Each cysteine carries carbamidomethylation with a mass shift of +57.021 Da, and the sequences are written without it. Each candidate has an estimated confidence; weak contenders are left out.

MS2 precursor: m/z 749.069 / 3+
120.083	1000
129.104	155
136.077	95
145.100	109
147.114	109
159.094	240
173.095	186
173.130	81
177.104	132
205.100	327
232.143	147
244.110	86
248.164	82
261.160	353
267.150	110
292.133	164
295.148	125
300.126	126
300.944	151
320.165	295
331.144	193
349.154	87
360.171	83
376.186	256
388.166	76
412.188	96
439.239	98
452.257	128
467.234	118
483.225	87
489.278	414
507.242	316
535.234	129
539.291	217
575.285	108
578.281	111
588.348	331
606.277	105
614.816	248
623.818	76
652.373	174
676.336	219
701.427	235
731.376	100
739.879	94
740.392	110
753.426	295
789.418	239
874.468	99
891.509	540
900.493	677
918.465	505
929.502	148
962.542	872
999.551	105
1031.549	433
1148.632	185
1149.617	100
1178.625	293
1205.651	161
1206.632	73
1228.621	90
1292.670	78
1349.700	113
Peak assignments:
- 147.114: y1
- 248.164: y2
- 452.257: y4
- 539.291: y5
- 652.373: y6
- 753.426: y7
- 900.493: y8
- 999.551: y9
- 929.502: b9
- 623.818: b12++
- 129.104: y1-H2O
- 1228.621: b12-H2O
- 614.816: b12-H2O++
- 292.133: SGF internal
- 120.083: imm. F
Hits: {"IGDSIKDTVSETVFTISGFTK": "fairly high"}
Modifications: none
Molecular formula: C100H161N23O35
Bond coverage: 9 of 20
Protein: Putative hemin transport system permease protein HrtB (RAK27_06175, A0AAW9JSI2)
Taxon: Carnobacterium maltaromaticum

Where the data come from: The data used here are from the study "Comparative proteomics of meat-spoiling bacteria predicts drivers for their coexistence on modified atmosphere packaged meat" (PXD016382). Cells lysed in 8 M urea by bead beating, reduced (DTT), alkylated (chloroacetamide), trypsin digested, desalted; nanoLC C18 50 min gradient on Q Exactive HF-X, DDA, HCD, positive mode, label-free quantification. Proteins were cut into peptides with trypsin. Acquisition: HCD on Q Exactive HF-X.